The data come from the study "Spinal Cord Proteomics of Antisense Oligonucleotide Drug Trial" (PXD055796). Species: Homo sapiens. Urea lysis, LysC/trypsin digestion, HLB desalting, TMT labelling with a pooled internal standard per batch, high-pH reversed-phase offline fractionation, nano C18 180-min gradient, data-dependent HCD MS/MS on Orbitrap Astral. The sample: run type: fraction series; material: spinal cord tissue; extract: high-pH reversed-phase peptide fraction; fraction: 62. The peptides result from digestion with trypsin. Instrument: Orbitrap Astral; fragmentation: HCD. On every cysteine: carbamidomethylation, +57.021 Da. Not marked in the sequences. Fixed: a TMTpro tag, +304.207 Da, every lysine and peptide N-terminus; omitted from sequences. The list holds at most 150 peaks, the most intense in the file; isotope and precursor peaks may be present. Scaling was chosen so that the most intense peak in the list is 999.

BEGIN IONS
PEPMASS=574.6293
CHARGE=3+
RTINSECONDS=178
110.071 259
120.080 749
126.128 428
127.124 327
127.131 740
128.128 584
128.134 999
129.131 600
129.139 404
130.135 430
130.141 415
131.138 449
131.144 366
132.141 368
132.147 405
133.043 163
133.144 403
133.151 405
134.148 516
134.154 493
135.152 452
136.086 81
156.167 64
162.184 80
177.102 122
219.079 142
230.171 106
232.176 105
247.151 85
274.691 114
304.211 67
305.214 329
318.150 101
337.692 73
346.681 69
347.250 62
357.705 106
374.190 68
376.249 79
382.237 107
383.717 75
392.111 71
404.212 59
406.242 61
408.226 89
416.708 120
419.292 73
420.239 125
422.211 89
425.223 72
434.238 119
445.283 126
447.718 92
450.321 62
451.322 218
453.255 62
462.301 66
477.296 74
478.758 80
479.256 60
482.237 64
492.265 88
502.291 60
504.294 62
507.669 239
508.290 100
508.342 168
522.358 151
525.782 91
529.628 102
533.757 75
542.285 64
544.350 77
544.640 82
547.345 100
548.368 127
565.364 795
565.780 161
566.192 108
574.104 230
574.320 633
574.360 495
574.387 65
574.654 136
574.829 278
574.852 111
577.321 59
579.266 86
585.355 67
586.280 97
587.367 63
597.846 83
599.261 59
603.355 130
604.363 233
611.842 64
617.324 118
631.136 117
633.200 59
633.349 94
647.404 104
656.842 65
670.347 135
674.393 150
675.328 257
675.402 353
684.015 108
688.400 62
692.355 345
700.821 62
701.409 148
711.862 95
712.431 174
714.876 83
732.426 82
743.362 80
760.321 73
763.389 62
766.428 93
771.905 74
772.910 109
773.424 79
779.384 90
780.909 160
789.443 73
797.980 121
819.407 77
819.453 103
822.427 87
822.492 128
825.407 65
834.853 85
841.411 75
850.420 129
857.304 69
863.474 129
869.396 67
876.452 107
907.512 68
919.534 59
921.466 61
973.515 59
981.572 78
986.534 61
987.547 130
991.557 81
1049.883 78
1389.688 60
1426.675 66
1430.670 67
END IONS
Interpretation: R[Deamidated]DDASCFGGK
Est. probability: 90%
Mods: citrullination on R1 | Precursor error: -2.3 ppm | Share of listed intensity explained: 51% | Backbone bonds with an ion: 8 of 9 | Protein: Splicing regulator ARVCF (ARVCF, O00192) | Protein positions: 611-620
Peak assignments: tag reporter at 128.134; y(3)+ at 565.364; F immonium at 120.080; tag reporter at 127.131; tag reporter at 129.131; tag reporter at 128.128; tag reporter at 134.148; tag reporter at 134.154; tag reporter at 135.152; tag reporter at 131.138; tag reporter at 130.135; tag reporter at 126.128; tag reporter at 130.141; tag reporter at 133.151; tag reporter at 132.147; tag reporter at 129.139; tag reporter at 133.144; tag reporter at 132.141; tag reporter at 131.144; b(3)+ at 692.355; whole tag at 305.214; tag reporter at 127.124; b(3)-NH3+ at 675.328; y(1)+ at 451.322; y(4)+ at 712.431; y(2)+ at 508.342; C(cam) immonium at 133.043; b(5)+ at 850.420; b(5)-H2O++ at 416.708; a(5)+ at 822.427; b(7)++ at 579.266; b(3)++ at 346.681; b(1)+ at 462.301; b(4)+ at 763.389; b(8)-NH3++ at 599.261